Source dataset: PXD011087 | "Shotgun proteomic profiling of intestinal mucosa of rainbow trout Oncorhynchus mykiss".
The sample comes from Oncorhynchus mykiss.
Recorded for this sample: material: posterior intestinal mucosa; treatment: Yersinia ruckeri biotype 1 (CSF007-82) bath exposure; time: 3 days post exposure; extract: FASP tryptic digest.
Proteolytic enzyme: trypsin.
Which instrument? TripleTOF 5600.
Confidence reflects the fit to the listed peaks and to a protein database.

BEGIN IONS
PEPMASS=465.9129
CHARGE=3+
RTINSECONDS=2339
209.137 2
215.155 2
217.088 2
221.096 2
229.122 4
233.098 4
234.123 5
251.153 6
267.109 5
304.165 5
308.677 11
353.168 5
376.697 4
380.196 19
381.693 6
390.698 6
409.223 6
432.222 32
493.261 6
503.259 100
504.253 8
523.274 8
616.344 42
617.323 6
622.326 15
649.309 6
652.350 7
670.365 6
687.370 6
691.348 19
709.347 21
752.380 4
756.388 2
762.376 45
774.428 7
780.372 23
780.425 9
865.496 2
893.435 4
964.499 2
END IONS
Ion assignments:
m/z 304.165: y2 +ER
m/z 432.222: y3 +Q
m/z 503.259: y4 +A
m/z 616.344: y5 +L
m/z 308.677: y5^2+
m/z 687.370: y6 +A
m/z 251.153: b2 +IH
m/z 380.196: b3 +E
m/z 622.326: b5 +LE
m/z 709.347: b6 +S
m/z 390.698: b7^2+ +A
m/z 964.499: b9 +LA
m/z 670.365: y6-17
m/z 756.388: y7-18
m/z 691.348: b6-18
m/z 762.376: b7-18
m/z 381.693: b7-18^2+
m/z 267.109: HE internal
Rank 1: IHELESALAQER, firm
Formula: C59H98N18O21
Calculated mass: 1394.7154 Da
Precursor mass error: +1.1 ppm
Backbone bonds with an ion: 8 of 11
Observed mass: 1394.717 Da
Order taken from the database: I1-H2, L4-E5, E11-R12